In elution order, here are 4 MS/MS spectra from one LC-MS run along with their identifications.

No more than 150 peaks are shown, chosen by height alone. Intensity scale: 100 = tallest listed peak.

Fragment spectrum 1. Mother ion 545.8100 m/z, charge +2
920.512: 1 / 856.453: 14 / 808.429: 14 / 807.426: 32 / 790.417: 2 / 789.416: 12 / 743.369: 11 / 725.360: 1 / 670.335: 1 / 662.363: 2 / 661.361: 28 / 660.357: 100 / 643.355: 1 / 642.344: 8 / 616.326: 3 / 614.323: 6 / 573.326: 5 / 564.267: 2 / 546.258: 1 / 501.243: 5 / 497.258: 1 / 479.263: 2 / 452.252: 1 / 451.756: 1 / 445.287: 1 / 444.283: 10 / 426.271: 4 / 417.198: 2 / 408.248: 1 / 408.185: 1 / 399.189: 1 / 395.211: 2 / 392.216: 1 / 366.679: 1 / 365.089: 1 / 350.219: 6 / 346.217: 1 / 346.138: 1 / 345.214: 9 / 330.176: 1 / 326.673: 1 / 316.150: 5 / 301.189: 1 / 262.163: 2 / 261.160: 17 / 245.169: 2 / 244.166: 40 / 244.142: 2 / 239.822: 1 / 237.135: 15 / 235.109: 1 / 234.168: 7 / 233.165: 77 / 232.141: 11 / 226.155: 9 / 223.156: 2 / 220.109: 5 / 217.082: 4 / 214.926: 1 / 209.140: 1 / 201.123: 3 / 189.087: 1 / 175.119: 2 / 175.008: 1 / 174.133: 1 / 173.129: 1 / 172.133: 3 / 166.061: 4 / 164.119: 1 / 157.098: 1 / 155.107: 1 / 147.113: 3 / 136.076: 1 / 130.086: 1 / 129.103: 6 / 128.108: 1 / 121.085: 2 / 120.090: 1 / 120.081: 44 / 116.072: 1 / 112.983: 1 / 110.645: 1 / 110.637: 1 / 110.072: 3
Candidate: (ac)-KIFSEVTPK
Probability: 90%
Not ruled out: K(ac)IFSEVTPK (prob. 5%)
Too few site-determining ions to place the modification firmly.
Elemental formula: C51H83N11O15; Taxon: Homo sapiens
Matched peaks (first sequence):
imm(F) 120.081
imm(F) 13C 121.085
y1-H2O 129.103
y1-NH3 130.086
y1 147.113
int VT-CO 173.129
int SE-CO 189.087
int VT 201.123
int SE 217.082
y2-H2O 226.155
int IF-CO 233.165
int IF-CO 13C 234.168
int FS 235.109
y2 244.166
y2 13C 245.169
int IF 261.160
int IF 13C 262.163
int SEV 316.150
y3 345.214
y3 13C 346.217
y7-H2O++ 395.211
int SEVT 417.198
y4-H2O 426.271
y4 444.283
y4 13C 445.287
y8-H2O++ 451.756
y5 573.326
y6-H2O 642.344
y6 660.357
y6 13C 661.361
y6 13C2 662.363
y7-H2O 789.416
y7-H2O 13C 790.417
y7 807.426
y7 13C 808.429
y8 920.512

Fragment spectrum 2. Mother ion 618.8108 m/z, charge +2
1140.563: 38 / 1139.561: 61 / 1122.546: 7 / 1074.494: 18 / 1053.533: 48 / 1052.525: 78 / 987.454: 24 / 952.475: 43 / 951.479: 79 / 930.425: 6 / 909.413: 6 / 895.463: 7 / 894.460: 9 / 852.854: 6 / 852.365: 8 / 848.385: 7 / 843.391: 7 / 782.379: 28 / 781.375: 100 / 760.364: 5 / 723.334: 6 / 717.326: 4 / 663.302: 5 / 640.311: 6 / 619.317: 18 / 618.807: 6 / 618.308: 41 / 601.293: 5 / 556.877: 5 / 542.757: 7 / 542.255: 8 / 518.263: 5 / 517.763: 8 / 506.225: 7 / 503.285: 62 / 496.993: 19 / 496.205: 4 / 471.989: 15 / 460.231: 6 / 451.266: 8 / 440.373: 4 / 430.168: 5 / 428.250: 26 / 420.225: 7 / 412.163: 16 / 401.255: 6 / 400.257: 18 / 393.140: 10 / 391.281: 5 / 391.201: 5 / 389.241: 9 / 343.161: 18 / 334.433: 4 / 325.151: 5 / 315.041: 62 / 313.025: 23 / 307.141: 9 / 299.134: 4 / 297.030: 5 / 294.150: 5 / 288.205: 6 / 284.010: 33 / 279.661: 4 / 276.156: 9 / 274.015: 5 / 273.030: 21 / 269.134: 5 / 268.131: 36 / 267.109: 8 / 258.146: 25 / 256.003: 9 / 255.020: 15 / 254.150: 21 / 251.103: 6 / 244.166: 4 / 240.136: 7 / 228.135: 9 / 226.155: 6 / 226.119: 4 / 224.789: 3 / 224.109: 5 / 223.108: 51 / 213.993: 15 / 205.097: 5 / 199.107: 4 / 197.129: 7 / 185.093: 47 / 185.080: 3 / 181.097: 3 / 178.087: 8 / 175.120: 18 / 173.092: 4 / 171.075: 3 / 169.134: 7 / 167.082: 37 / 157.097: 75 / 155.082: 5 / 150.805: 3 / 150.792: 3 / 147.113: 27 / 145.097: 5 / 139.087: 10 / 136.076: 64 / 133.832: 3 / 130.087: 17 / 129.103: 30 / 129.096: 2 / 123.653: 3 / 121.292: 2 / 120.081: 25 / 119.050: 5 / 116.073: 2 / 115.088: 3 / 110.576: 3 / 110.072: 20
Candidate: PSTGLYDNLEK
Probability: 99%
Not ruled out: -
Elemental formula: C54H85N13O20; Taxon: Homo sapiens
Matched peaks:
y1-H2O 129.103
y1-NH3 130.087
imm(Y) 136.076
y1 147.113
a2 157.097
b2-H2O 167.082
b2 185.093
int NL 228.135
a3 258.146
b3-H2O 268.131
b3-H2O 13C 269.134
y2 276.156
b4-H2O 325.151
b4 343.161
y3 389.241
int YDN 393.140
y4 503.285
int LYDN 506.225
y9-H2O++ 517.763
y9-H2O++ 13C 518.263
b6-H2O 601.293
prec++ 618.807
y6 781.375
y6 13C 782.379
b8 848.385
y7 894.460
y7 13C 895.463
y8 951.479
y8 13C 952.475
y9 1052.525
y9 13C 1053.533
y10 1139.561
y10 13C 1140.563

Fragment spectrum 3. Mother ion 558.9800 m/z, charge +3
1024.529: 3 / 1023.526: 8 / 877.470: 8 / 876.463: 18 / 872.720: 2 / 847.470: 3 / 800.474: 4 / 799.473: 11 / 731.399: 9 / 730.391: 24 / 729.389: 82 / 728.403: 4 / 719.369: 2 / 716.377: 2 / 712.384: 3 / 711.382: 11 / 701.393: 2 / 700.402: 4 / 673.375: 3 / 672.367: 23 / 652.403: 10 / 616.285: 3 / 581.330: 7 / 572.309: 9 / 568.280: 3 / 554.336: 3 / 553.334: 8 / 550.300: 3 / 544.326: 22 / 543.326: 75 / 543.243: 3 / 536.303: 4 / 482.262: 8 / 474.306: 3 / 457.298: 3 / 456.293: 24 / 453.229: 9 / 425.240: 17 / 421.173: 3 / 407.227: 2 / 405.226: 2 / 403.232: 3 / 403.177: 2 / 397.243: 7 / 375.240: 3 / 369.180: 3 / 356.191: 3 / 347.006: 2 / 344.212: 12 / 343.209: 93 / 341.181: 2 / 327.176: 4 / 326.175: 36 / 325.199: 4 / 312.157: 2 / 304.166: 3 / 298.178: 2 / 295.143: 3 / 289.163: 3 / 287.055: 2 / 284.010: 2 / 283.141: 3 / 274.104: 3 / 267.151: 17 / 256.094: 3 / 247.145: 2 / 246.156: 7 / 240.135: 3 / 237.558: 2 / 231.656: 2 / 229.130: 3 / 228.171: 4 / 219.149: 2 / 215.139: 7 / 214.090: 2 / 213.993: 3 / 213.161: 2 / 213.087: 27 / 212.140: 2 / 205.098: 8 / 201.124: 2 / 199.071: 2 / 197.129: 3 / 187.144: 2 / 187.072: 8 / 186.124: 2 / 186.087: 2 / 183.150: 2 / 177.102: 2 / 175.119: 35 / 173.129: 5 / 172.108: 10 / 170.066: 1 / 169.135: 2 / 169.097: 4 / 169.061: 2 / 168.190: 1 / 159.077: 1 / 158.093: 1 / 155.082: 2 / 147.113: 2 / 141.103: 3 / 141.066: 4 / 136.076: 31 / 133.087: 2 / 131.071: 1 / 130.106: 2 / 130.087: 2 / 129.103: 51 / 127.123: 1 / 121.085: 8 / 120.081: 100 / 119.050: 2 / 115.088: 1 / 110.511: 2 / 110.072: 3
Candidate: VKPDIVFFGESLPAR
Probability: 99%
Not ruled out: -
Elemental formula: C79H123N19O21; Taxon: Homo sapiens
Matched peaks:
imm(F) 120.081
imm(F) 13C 121.085
int PA-CO 141.103
y1-NH3 158.093
int GE-CO 159.077
int GE-H2O 169.061
int PA 169.097
y3++ 172.108
int SL-CO 173.129
y1 175.119
int FG-CO 177.102
int GE 187.072
int SL 201.124
int FG 205.098
int PD 213.087
int IV 213.161
int PD 13C 214.090
int VF-CO 219.149
b2 228.171
y2-NH3 229.130
y2 246.156
int VF 247.145
int GES-H2O 256.094
int FF-CO 267.151
int GES 274.104
int FF 295.143
int SLP 298.178
y3-H2O 325.199
int KPD 341.181
y3 343.209
y3 13C 344.212
y7-H2O++ 356.191
int FGES 421.173
int PDIV 425.240
y4 456.293
y4 13C 457.298
b5-NH3 536.303
y5 543.326
y5 13C 544.326
b5 553.334
b5 13C 554.336
int PDIVF 572.309
b6 652.403
y6 672.367
y6 13C 673.375
y7-H2O 711.382
y7-H2O 13C 712.384
y7 729.389
y7 13C 730.391
y7 13C2 731.399
b7 799.473
b7 13C 800.474
y8 876.463
y8 13C 877.470
y9 1023.526
y9 13C 1024.529

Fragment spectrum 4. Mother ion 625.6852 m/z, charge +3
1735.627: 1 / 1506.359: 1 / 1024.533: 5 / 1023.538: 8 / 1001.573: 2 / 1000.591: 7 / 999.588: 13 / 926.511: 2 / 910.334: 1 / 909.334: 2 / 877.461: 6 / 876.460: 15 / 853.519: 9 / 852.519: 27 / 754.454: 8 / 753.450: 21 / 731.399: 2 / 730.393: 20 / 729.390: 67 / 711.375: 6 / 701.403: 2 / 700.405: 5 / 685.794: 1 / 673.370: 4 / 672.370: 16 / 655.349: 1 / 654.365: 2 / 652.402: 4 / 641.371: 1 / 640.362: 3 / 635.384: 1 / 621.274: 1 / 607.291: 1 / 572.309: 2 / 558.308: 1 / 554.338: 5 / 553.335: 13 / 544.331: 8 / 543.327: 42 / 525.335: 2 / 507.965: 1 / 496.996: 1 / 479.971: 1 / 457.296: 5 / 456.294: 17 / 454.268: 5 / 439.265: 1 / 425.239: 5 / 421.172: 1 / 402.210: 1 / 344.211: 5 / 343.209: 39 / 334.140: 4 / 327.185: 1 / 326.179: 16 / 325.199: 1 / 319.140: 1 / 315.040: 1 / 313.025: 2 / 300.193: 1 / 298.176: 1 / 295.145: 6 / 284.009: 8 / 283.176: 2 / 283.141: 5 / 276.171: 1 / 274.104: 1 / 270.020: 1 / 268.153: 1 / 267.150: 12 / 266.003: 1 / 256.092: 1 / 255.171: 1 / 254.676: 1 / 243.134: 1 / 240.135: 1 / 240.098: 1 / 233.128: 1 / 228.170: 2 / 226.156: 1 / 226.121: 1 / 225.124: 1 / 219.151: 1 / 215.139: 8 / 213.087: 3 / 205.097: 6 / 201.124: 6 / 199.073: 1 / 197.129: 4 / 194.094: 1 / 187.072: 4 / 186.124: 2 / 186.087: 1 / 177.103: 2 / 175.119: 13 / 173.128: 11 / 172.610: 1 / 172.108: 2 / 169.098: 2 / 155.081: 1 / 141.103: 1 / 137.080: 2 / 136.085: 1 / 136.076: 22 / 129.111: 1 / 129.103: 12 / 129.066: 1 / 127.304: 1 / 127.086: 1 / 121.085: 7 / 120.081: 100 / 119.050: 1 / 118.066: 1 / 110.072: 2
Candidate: SLVKPDIVFFGESLPAR
Probability: 99%
Not ruled out: -
Elemental formula: C88H139N21O24; Taxon: Homo sapiens
Matched peaks:
imm(F) 120.081
imm(F) 13C 121.085
int PA-CO 141.103
int PA 169.098
y3++ 172.108
y3++ 13C 172.610
a2 173.128
y1 175.119
int FG-CO 177.103
int GE 187.072
b2 201.124
int FG 205.097
int PD 213.087
int KP 226.156
int VK 228.170
int GES-H2O 256.092
int FF-CO 267.150
int FF-CO 13C 268.153
int GES 274.104
int FF 295.145
int SLP 298.176
b3 300.193
y3-H2O 325.199
y3-NH3 326.179
y3-NH3 13C 327.185
int FGE 334.140
y3 343.209
y3 13C 344.211
int FGES 421.172
int PDIV 425.239
y4-NH3 439.265
int KPDI 454.268
y4 456.294
y4 13C 457.296
b5 525.335
y5 543.327
y5 13C 544.331
int PDIVF 572.309
b6 640.362
b6 13C 641.371
y6-H2O 654.365
y6 672.370
y6 13C 673.370
y7-H2O 711.375
y7 729.390
y7 13C 730.393
y7 13C2 731.399
b7 753.450
b7 13C 754.454
b8 852.519
b8 13C 853.519
y8 876.460
y8 13C 877.461
b9 999.588
b9 13C 1000.591
y9 1023.538
y9 13C 1024.533

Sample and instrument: Origin (species): Homo sapiens. Fragmentation used: HCD.